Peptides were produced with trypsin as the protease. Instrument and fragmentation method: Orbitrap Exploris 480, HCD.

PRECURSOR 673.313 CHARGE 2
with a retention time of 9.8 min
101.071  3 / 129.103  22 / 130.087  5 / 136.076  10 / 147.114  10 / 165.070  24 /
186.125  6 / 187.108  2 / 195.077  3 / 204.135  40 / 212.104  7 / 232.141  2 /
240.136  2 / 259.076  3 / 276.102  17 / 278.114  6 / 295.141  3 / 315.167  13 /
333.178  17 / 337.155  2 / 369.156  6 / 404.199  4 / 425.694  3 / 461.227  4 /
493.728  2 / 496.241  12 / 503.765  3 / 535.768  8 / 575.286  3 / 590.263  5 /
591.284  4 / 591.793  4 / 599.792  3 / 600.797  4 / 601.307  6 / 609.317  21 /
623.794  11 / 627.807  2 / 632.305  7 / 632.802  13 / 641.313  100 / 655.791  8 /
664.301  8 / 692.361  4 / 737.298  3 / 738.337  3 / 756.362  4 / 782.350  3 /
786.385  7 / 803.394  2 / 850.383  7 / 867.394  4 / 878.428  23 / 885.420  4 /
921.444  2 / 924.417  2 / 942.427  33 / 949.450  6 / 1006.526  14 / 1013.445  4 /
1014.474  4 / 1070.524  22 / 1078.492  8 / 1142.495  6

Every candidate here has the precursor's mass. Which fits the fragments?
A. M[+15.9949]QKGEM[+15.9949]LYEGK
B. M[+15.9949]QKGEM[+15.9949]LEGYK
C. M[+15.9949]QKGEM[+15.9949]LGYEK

A
The number of matched b and y ions is 18 for A, 16 for B and 16 for C.

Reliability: 99%
Matched peaks:
641.31 → parent-CH4SO++
204.14 → y(2)
942.43 → y(8)
878.43 → y(8)-CH4SO
1070.52 → y(9)
129.10 → y(1)-H2O
276.10 → b(2)
333.18 → y(3)
1006.53 → y(9)-CH4SO
315.17 → y(3)-H2O
496.24 → y(4)
147.11 → y(1)
136.08 → imm Y
664.30 → parent-H2O++
535.77 → y(9)++
1078.49 → b(9)-CH4SO
850.38 → b(7)
212.10 → b(2)-CH4SO
786.39 → b(7)-CH4SO
186.13 → y(2)-H2O
1142.50 → b(9)
369.16 → b(6)++
949.45 → b(8)-CH4SO
590.26 → b(5)
130.09 → y(1)-NH3
404.20 → b(3)
756.36 → y(6)
1013.45 → b(8)
591.28 → y(10)-NH3++
692.36 → y(6)-CH4SO
867.39 → y(7)-H2O
101.07 → imm Q
737.30 → b(6)
259.08 → b(2)-NH3
503.77 → y(9)-CH4SO++
599.79 → y(10)++
425.69 → b(7)++
187.11 → y(2)-NH3
924.42 → y(8)-H2O